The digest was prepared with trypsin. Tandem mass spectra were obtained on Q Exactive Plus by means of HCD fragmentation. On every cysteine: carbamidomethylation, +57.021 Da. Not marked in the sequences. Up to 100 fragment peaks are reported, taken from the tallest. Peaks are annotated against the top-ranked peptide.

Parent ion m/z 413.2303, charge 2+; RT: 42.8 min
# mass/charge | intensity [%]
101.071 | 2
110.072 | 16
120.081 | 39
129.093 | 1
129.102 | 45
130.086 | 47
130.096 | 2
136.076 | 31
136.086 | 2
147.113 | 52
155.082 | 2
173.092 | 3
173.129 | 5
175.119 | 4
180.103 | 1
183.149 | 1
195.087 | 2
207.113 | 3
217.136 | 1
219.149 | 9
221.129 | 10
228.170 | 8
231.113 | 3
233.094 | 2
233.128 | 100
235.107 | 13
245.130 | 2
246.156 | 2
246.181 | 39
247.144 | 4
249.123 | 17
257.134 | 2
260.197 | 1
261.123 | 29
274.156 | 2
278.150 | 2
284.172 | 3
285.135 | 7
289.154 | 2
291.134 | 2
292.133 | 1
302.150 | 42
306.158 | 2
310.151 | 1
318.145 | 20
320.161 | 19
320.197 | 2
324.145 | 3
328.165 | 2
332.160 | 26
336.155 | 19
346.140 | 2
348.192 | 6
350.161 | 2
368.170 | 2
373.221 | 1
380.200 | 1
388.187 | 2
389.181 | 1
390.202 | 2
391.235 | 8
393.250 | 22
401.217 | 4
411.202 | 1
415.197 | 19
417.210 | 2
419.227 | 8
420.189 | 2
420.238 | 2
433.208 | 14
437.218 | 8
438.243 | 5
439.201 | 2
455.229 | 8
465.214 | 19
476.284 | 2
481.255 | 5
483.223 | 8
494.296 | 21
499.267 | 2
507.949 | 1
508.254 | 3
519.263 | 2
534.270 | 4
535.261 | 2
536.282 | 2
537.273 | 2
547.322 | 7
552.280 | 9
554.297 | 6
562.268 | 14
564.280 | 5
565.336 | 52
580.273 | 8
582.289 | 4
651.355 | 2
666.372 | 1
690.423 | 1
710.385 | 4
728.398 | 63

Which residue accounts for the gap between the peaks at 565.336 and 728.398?
Difference 163.062, in line with tyrosine (Y) (residue mass 163.063).

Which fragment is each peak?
{"120.08": "imm F", "129.10": "y1-H2O", "130.09": "y1-NH3", "136.08": "imm Y", "147.11": "y1", "155.08": "internal-AT-H2O", "173.09": "internal-AT", "207.11": "internal-YA-CO", "219.15": "internal-FV-CO", "221.13": "internal-TF-CO", "228.17": "y2-H2O", "231.11": "internal-TF-H2O", "233.13": "a2", "235.11": "internal-YA", "246.18": "y2", "247.14": "internal-FV", "249.12": "internal-TF", "261.12": "b2", "302.15": "internal-ATF-H2O", "318.15": "internal-YAT-H2O", "320.16": "internal-ATF", "332.16": "b3", "336.16": "internal-YAT", "348.19": "internal-TFV", "393.25": "y3", "415.20": "b4-H2O", "419.23": "internal-ATFV", "433.21": "b4", "476.28": "y4-H2O", "483.22": "internal-YATF", "494.30": "y4", "547.32": "y5-H2O", "552.28": "a5", "562.27": "b5-H2O", "565.34": "y5", "580.27": "b5", "710.39": "y6-H2O", "728.40": "y6"}

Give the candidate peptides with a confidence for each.
* PYATFVK [almost certain, 99%]

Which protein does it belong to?
Cofilin-1 (CFL1, P23528), residues 67 to 73.

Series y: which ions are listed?
y1, y2, y3, y4, y5 and y6.

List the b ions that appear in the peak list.
b2, b3, b4 and b5.

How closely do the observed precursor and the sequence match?
Theoretical m/z 413.2289; mass error +3.4 ppm.